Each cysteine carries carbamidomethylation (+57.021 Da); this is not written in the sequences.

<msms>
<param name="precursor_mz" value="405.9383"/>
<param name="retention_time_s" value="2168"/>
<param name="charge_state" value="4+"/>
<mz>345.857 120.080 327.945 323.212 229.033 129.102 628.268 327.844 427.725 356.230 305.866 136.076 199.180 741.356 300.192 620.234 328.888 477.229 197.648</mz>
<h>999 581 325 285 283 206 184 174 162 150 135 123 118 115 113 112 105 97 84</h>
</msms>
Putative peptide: KSEDCFILDHGKDG (good, 90%)
Modified residues: only the fixed ones | Molecular formula: C68H105N19O25S | Monoisotopic mass: 1619.7250 Da | Cleavages seen: 4 of 13 | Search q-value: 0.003 | Taxon: Homo sapiens | Residues whose order the peaks leave open: K1-C5, D9-G14
Annotation:
- 120.08: immonium F
- 628.27: y6
- 427.73: y8++
- 741.36: y7
- 620.23: b5

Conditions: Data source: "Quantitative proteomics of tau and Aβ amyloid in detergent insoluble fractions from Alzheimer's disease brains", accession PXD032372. The biological material was derived from Homo sapiens. Sarkosyl-insoluble pellets from frontal cortex of Alzheimer's disease brains were analysed by quantitative proteomics to measure amyloid-beta and tau peptides and their modifications. All runs are from AD brains; there is no control group. Sample details: material: frontal cortex; clinical group: Alzheimer's disease. The proteins underwent Lys-N digestion. The spectra come from Orbitrap Eclipse, and fragmentation was by HCD.